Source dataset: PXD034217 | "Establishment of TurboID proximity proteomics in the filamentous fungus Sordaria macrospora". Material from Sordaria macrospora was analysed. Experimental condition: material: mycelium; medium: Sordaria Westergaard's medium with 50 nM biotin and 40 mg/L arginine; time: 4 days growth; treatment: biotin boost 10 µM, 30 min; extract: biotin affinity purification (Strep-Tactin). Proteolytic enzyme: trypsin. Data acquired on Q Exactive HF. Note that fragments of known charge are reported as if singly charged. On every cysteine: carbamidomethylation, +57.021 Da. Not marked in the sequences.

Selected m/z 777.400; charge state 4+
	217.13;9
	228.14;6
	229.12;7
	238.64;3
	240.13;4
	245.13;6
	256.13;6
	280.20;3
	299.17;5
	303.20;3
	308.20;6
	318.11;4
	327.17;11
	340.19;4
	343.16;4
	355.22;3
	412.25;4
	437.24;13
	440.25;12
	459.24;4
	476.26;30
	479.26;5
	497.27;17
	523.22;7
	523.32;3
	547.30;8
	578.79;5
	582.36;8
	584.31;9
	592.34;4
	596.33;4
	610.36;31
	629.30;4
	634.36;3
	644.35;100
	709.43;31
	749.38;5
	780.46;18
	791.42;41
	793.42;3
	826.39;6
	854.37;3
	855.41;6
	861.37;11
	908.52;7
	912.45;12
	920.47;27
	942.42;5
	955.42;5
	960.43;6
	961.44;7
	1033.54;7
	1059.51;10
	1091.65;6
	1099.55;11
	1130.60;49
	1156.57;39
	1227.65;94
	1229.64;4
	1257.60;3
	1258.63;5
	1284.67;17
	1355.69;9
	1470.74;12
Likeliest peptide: SPAALGIVAQSSNGGVNIDAGPPIEFPAPFGR (very likely, 90%)
Modifications: none | Chemical formula: C139H216N38O43 | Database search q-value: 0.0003 | Protein: ATP citrate synthase (acl2, A0A8S8ZNP2) | Organism: Sordaria macrospora | Observed mass: 3105.571 Da
Peak annotations: 476.26: y4, 238.64: y4++, 547.30: y5, 644.35: y6, 791.42: y7, 920.47: y8, 1033.54: y9, 1130.60: y10, 1227.65: y11, 1284.67: y12, 1355.69: y13, 1470.74: y14, 256.13: b3, 327.17: b4, 440.25: b5, 497.27: b6, 610.36: b7, 709.43: b8, 780.46: b9, 908.52: b10, 459.24: y4-NH3, 479.26: b6-H2O, 592.34: b7-H2O, 228.14: a3, 299.17: a4, 412.25: a5, 582.36: a7, 217.13: FP-CO internal, 229.12: ID internal, 240.13: PAA internal, 245.13: FP internal, 308.20: PPI internal, 340.19: PIE internal, 343.16: NID internal, 437.24: PPIE internal, 584.31: PPIEF internal